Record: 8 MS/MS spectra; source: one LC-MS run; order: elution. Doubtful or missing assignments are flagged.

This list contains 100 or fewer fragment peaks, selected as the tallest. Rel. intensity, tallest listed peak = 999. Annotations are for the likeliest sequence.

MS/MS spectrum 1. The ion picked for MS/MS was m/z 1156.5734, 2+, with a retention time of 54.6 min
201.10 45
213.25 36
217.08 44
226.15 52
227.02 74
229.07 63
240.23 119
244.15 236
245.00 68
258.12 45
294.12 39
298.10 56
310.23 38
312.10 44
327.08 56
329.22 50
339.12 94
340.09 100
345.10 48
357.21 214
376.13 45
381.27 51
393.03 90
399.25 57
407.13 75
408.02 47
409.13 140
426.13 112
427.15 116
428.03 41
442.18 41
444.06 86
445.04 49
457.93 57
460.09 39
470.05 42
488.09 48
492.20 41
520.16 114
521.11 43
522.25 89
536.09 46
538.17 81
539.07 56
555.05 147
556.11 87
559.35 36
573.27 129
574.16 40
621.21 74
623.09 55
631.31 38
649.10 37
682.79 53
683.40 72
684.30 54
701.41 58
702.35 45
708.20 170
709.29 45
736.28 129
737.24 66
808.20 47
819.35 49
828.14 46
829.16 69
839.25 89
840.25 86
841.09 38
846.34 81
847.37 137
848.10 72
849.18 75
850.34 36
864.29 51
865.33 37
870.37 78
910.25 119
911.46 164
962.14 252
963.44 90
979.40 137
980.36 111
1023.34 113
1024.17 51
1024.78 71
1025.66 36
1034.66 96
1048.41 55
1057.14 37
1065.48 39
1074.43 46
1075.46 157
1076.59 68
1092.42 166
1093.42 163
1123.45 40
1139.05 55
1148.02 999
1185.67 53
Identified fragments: {"393.03": "y3 +SMR", "522.25": "y4 +E", "621.21": "y5 +V", "708.20": "y6 +S", "839.25": "y7 +M", "910.25": "y8 +A", "1023.34": "y9 +L", "1034.66": "y18^2", "244.15": "b2 +QD", "357.21": "b3 +L", "444.06": "b4 +S", "573.27": "b5 +E", "864.29": "b7 +KY", "979.40": "b8 +D", "1092.42": "b9 +I", "376.13": "y3-17", "226.15": "b2-18", "227.02": "b2-17", "339.12": "b3-18", "340.09": "b3-17", "426.13": "b4-18", "427.15": "b4-17", "555.05": "b5-18", "683.40": "b6-18", "846.34": "b7-18", "847.37": "b7-17", "1074.43": "b9-18", "1075.46": "b9-17", "329.22": "a3", "1148.02": "precursor-17^2", "428.03": "b4-17+i", "574.16": "b5+i", "709.29": "y6+i", "1024.17": "y9+i", "1076.59": "b9-17+i"}
Proposed peptide: QDLSEKYDIPVLAMSVESMR with an M+1 precursor (99%)
Protein match: Stage IV sporulation protein A (spoIVA, P35149)
Precursor neutral mass: 2311.132 Da (M+1 peak)

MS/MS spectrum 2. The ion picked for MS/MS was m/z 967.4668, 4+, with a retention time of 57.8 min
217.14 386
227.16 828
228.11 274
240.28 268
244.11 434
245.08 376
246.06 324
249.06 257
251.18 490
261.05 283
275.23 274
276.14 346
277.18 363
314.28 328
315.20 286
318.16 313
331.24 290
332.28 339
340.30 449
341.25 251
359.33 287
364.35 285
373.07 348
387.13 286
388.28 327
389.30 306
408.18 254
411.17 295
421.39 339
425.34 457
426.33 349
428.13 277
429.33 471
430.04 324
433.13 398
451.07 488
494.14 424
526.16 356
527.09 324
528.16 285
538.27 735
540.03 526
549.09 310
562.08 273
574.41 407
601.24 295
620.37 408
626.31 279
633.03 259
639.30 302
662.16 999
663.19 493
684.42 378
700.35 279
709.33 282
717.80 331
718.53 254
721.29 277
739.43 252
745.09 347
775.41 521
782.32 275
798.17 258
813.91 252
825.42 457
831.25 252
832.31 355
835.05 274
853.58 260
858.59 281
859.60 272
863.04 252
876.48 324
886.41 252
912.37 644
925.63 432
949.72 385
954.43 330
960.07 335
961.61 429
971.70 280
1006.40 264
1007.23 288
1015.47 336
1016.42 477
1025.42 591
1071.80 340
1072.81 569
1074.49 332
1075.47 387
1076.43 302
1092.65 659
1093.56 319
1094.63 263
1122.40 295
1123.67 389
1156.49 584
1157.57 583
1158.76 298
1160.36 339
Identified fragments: {"425.34": "y3 +HIR", "540.03": "y4 +D", "798.17": "y6 +EE", "912.37": "y7 +N", "1025.42": "y8 +L", "1156.49": "y9 +M", "721.29": "y12^2 +VSV", "1015.47": "y17^2", "251.18": "b2 +HL", "364.35": "b3 +I", "775.41": "b7", "388.28": "b7^2", "876.48": "b8 +T", "1092.65": "b10 +ES", "408.18": "y3-17", "1093.56": "b10+i"}
Proposed peptide: HLISPNLTESPFGGC[+57.0215]LLSENEEVSVMLNEEDHIR with an M+1 precursor (98%)
Protein match: Protein-arginine kinase (mcsB, P37570)
Precursor neutral mass: 3865.838 Da (M+1 peak)

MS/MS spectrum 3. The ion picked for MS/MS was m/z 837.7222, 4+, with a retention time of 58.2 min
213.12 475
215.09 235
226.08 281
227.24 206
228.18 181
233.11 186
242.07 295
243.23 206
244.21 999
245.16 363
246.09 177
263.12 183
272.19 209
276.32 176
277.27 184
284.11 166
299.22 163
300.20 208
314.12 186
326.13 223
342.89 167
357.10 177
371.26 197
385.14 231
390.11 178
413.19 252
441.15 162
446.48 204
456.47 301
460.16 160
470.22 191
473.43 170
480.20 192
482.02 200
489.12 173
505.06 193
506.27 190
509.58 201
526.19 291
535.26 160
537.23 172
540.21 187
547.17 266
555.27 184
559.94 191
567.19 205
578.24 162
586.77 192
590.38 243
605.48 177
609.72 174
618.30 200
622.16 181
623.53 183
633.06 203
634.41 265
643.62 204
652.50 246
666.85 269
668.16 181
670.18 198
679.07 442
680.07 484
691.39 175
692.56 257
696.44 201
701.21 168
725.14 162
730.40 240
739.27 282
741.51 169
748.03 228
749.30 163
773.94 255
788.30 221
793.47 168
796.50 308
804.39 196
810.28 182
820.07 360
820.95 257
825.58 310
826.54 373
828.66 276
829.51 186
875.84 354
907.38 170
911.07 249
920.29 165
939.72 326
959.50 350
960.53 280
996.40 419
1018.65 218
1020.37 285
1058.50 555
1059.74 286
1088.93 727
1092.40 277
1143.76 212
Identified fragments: {"244.21": "y2 +PK", "357.10": "y3 +I", "875.84": "y16^2", "939.72": "y17^2 +Q", "996.40": "y18^2 +I", "1088.93": "y20^2 +NA", "242.07": "b2 +KL", "796.50": "b8", "959.50": "b9 +Y", "1058.50": "b10 +V", "679.07": "b13^2 +INA", "1143.76": "b22^2"}
Proposed peptide: KLALQNAGYVINAIQVGGYKPSTVIDFEIPK with an M+1 precursor (95%)
Protein match: Alpha-galactosidase (melA, O34645)
Precursor neutral mass: 3346.860 Da (M+1 peak)

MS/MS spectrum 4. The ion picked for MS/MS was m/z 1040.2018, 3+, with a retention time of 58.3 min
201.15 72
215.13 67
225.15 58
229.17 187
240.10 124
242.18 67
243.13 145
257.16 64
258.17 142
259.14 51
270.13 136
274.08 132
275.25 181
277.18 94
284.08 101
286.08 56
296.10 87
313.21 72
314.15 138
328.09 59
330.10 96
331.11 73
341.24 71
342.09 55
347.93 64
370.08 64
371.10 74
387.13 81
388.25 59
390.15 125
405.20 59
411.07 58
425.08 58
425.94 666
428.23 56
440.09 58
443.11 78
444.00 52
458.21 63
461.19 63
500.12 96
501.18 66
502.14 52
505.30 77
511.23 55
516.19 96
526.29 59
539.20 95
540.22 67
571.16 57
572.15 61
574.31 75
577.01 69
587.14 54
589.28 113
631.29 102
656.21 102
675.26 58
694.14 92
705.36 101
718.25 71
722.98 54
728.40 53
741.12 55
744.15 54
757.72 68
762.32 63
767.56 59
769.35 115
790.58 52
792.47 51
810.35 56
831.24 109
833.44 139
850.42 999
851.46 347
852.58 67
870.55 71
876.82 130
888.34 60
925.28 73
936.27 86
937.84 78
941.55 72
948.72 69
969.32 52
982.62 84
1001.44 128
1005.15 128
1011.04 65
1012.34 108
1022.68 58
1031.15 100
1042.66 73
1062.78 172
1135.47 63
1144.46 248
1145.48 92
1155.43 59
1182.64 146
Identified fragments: {"275.25": "y2 +KK", "390.15": "y3 +D", "505.30": "y4 +D", "675.26": "y6 +GL", "936.27": "y8 +FN", "728.40": "y13^2", "792.47": "y14^2 +Q", "1005.15": "y18^2", "1062.78": "y19^2 +D", "1144.46": "y20^2 +Y", "314.15": "b3 +ALE", "589.28": "b5 +QF", "718.25": "b6 +E", "831.24": "b7 +L", "258.17": "y2-17", "296.10": "b3-18"}
Proposed peptide: ALEQFELYDLAQIQSPVHVFNGLDDKK with an M+1 precursor (60%); ALEQFELYDLAQIQSPVHVFN[+0.9840]GLDDKK (30%)
Deamidation and a 13C precursor both add about 1 Da.
Protein match: Surfactin synthase thioesterase subunit (srfAD, Q08788)
Precursor neutral mass: 3117.584 Da (M+1 peak)

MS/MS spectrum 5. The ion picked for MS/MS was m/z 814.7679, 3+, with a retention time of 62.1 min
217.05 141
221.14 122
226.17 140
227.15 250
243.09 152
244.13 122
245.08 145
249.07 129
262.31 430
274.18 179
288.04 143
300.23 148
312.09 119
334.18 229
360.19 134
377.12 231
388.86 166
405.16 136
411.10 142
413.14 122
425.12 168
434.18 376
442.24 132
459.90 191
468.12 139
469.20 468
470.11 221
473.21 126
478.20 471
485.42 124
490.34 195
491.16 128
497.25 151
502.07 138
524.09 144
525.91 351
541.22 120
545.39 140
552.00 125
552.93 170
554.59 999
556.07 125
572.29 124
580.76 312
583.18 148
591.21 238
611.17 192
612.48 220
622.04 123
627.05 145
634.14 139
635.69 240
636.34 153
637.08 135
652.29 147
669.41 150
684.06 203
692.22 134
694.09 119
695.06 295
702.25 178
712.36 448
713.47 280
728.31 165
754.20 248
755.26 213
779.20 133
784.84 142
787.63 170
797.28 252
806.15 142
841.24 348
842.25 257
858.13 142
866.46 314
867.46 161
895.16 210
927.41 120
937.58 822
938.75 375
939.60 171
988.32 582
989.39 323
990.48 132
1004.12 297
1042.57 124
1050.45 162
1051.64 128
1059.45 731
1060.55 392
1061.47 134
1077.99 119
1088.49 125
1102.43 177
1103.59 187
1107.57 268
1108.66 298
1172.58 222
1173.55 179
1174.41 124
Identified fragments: {"262.31": "y2 +DK", "377.12": "y3 +D", "478.20": "y4 +T", "591.21": "y5 +L", "754.20": "y6 +Y", "841.24": "y7 +S", "988.32": "y8 +F", "1059.45": "y9 +A", "1172.58": "y10 +L", "312.09": "b2 +K[+70.0419]I", "425.12": "b3 +I", "712.36": "b6 +ADT", "866.46": "b8 +PG", "434.18": "b8^2", "937.58": "b9 +A", "469.20": "b9^2", "1050.45": "b10 +I", "525.91": "b10^2", "1107.57": "b11 +G", "554.59": "b11^2", "867.46": "b8+i", "938.75": "b9+i", "989.39": "y8+i", "1051.64": "b10+i", "1060.55": "y9+i", "1173.55": "y10+i"}
Proposed peptide: K[+70.0419]IIADTPGAIGYLAFSYLTDDK (65%)
Precursor neutral mass: 2441.282 Da

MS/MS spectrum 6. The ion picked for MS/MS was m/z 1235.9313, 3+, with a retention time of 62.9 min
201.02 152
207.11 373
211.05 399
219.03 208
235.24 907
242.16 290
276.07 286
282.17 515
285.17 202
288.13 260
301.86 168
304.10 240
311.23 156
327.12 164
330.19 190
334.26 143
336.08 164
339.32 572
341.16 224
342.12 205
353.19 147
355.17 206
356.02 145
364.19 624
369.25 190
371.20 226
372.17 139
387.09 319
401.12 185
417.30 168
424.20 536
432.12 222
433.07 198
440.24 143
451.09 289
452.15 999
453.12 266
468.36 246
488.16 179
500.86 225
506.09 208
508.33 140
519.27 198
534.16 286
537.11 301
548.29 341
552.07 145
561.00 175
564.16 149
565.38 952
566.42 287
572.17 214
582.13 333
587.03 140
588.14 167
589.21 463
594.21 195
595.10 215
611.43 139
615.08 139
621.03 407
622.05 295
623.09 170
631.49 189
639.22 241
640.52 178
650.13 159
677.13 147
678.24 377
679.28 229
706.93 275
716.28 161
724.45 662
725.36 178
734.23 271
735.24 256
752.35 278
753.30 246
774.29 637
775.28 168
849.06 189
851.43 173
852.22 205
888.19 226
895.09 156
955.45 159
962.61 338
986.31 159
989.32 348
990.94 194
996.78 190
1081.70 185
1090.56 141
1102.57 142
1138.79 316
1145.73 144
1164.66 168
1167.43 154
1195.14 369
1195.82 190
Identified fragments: {"304.10": "y2 +ER", "417.30": "y3 +I", "548.29": "y4 +M", "677.13": "y5 +E", "339.32": "y5^2", "774.29": "y6 +P", "888.19": "y7 +N", "989.32": "y8 +T", "1081.70": "y19^2", "1138.79": "y20^2 +N", "1195.14": "y21^2 +I", "235.24": "b2 +YA", "364.19": "b3 +E", "451.09": "b4 +S", "582.13": "b5 +M", "639.22": "b6 +G", "752.35": "b7 +L", "962.61": "b9 +PI", "1090.56": "b11 +AG", "564.16": "b5-18", "734.23": "b7-18", "207.11": "a2", "336.08": "a3", "775.28": "y6+i"}
Proposed peptide: YAESMGLPIAGIIINGISDSPDEDEKTNPEMIER with an M+1 precursor (95%)
Protein match: ATP-dependent dethiobiotin synthetase BioD (bioD, P53558)
Precursor neutral mass: 3704.772 Da (M+1 peak)

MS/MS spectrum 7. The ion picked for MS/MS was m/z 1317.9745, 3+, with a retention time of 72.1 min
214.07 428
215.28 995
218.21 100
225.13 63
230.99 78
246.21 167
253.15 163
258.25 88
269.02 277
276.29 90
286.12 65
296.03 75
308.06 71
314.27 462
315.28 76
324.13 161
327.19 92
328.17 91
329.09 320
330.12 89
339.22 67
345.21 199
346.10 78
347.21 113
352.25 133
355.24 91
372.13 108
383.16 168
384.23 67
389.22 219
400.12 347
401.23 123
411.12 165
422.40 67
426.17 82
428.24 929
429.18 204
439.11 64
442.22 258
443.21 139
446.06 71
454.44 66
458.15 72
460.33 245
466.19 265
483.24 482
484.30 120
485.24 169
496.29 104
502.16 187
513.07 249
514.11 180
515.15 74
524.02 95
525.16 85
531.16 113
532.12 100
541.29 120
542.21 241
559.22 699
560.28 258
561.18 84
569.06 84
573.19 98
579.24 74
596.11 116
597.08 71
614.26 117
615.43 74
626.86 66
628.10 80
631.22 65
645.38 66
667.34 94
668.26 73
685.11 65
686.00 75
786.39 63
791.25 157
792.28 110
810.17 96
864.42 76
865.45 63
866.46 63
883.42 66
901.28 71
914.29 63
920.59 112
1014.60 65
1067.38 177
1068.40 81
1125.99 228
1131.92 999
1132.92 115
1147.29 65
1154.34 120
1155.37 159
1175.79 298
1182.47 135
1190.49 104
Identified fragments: {"276.29": "y2 +EK", "389.22": "y3 +L", "502.16": "y4 +I", "631.22": "y5 +E", "791.25": "y6 +C[+57.0215]", "920.59": "y7 +E", "1067.38": "y8 +F", "1182.47": "y9 +D", "1190.49": "y20^2", "1131.92": "y30^3", "215.28": "b2 +TL", "314.27": "b3 +V", "428.24": "b4 +N", "559.22": "b5 +M", "485.24": "y4-17", "411.12": "b4-17", "541.29": "b5-18", "542.21": "b5-17", "286.12": "a3", "429.18": "b4+i", "560.28": "b5+i", "1068.40": "y8+i"}
Proposed peptide: TLVNMPGNMLTATDLASYAEELAAKYDFEC[+57.0215]EILEK with an M+1 precursor (75%); TLVNMPGN[+0.9840]MLTATDLASYAEELAAKYDFEC[+57.0215]EILEK (10%)
Deamidation and a 13C precursor both add about 1 Da.
Protein match: Probable cytosol aminopeptidase (pepA, O32106)
Precursor neutral mass: 3950.902 Da (M+1 peak)

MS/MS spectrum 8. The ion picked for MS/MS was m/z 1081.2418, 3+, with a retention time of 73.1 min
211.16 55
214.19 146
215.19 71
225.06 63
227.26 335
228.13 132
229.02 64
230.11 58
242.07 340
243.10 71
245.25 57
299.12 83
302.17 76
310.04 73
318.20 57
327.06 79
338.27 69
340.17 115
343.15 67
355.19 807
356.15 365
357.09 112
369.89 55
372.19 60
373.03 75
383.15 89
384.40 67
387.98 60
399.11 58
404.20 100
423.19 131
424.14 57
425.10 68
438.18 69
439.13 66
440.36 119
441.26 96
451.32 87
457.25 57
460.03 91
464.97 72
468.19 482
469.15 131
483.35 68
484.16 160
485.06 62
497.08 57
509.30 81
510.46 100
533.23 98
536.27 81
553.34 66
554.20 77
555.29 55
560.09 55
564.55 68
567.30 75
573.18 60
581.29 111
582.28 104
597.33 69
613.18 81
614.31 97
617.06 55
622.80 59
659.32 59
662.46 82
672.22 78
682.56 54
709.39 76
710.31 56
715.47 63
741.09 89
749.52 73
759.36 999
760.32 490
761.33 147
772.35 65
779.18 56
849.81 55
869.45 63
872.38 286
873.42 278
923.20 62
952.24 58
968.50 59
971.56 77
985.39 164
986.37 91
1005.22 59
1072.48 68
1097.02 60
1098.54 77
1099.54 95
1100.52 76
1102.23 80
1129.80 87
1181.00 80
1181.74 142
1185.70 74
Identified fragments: {"404.20": "y3 +KEK", "533.23": "y4 +E", "759.36": "y6 +PE", "872.38": "y7 +L", "985.39": "y8 +L", "1098.54": "y9 +L", "614.31": "y10^2 +E", "1181.00": "y21^2", "227.26": "b2 +IL", "355.19": "b3 +Q", "468.19": "b4 +L", "581.29": "b5 +L", "709.39": "b6 +Q", "451.32": "b4-17", "469.15": "b4+i", "760.32": "y6+i", "986.37": "y8+i"}
Proposed peptide: ILQLLQTASAGEDMLIGQMELLLPEEKEK with an M+1 precursor (80%); ILQLLQTASAGEDMLIGQ[+0.9840]MELLLPEEKEK (15%)
Deamidation and a 13C precursor both add about 1 Da.
Protein match: Dimodular nonribosomal peptide synthase (dhbF, P45745)
Precursor neutral mass: 3240.704 Da (M+1 peak)

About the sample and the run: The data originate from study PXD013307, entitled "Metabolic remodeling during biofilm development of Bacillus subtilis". Sample from Bacillus subtilis subsp. subtilis NCIB 3610 = ATCC 6051 = DSM 10. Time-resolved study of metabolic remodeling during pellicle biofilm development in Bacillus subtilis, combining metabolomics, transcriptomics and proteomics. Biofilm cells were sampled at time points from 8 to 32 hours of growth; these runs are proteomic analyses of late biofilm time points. The sample: strain: NCIB 3610; material: pellicle biofilm cells; time: 32 h. The digest was prepared with trypsin. Fragmentation technique: HCD. Fragments were measured at unit resolution, so match them within 0.5 m/z.